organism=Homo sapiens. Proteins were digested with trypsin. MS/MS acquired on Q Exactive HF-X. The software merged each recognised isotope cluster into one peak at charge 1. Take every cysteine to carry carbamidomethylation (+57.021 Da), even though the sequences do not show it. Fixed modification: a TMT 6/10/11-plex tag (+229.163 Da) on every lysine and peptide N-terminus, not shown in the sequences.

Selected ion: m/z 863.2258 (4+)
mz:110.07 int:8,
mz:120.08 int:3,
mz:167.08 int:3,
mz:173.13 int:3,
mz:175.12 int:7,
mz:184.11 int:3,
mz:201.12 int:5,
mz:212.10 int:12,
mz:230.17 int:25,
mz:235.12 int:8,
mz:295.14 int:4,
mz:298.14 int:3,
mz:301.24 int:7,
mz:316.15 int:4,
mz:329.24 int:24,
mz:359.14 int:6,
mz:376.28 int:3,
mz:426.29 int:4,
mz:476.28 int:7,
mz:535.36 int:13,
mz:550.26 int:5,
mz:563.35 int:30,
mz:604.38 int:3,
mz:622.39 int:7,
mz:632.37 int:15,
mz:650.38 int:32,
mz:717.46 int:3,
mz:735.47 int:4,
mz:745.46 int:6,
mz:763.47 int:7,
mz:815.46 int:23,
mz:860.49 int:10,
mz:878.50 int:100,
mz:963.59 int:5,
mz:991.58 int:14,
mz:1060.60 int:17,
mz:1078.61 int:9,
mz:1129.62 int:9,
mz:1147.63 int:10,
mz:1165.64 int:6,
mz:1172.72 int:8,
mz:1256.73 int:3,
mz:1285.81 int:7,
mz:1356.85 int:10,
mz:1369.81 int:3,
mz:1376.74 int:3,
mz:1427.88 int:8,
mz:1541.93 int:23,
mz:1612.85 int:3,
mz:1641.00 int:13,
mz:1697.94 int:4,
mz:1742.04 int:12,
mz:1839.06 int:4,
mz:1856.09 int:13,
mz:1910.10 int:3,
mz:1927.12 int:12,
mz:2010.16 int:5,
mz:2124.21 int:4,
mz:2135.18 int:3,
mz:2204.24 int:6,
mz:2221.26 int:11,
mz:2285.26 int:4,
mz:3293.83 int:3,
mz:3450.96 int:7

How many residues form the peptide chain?
The peptide is 28 residues long.

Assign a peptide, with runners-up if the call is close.
VPHSLDLSSPNM(+15.99)ANTVNAALKPLETLSR
Estimated probability: 0.99

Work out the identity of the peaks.
110.07: Imm-H, 173.13: internal SL-CO, 175.12: y(1), 184.11: internal PN-CO, 201.12: internal SL, 212.10: internal PN, 230.17: intact tag, 235.12: internal PH, 301.24: a(1), 316.15: internal SLD, 329.24: b(1), 359.14: internal PNM(+15.99), 426.29: b(2), 476.28: y(4), 535.36: a(3), 550.26: internal PHSLD, 563.35: b(3), 622.39: a(4), 632.37: b(4)-H2O, 650.38: b(4), 735.47: a(5), 745.46: b(5)-H2O, 763.47: b(5), 815.46: y(7), 860.49: b(6)-H2O, 878.50: b(6), 963.59: a(7), 991.58: b(7), 1060.60: b(8)-H2O, 1078.61: b(8), 1147.63: b(9)-H2O, 1165.64: b(9), 1172.72: y(8), 1285.81: y(9), 1356.85: y(10), 1376.74: b(11), 1427.88: y(11), 1541.93: y(12), 1641.00: y(13), 1742.04: y(14), 1839.06: y(15)-NH3, 1856.09: y(15), 1910.10: y(16)-NH3, 1927.12: y(16), 2010.16: y(17)-CH4SO, 2124.21: y(18)-CH4SO, 2221.26: y(19)-CH4SO, 2285.26: y(19)

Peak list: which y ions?
y1, y4, y7, y8, y9, y10, y11, y12, y13, y14, y15, y16 and y19.